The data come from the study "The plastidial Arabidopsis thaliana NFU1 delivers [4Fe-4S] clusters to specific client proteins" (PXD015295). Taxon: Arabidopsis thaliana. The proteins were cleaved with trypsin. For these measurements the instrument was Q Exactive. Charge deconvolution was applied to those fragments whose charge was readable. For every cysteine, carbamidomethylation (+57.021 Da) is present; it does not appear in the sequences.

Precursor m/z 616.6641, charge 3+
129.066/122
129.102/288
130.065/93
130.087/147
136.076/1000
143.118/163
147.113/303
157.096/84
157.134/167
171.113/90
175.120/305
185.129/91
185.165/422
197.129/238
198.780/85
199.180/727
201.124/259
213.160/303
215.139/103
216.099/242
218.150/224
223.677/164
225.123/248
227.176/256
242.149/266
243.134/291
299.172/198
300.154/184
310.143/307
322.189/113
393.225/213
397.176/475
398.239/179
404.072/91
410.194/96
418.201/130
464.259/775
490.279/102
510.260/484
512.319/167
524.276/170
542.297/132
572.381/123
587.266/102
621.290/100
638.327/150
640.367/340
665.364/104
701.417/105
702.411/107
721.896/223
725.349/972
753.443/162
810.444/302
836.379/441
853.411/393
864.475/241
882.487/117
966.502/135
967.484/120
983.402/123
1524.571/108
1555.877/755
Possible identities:
1) VLQGLEIELQSQLSM(+31.99)K (90%)
PTMs: dioxidation on M15
Calculated monoisotopic mass: 1846.9710 Da
Precursor error: -0.3 ppm
Explained intensity: 41%
Source protein: Keratin, type I cytoskeletal 16 (KRT16, P08779)
Species: Homo sapiens
Observed mass: 1846.970 Da
Matched peaks: 129.102: y1-18; 130.087: y1-17; 147.113: y1; 185.165: a2; 213.160: b2; 299.172: internal LQG; 300.154: internal GLE; 310.143: y2; 397.176: y3; 398.239: b4; 418.201: y7-18^2+; 510.260: y4; 621.290: y5-17; 638.327: y5; 640.367: b6; 725.349: y6; 753.443: b7; 836.379: y7-17; 853.411: y7; 864.475: b8-18; 882.487: b8; 966.502: y8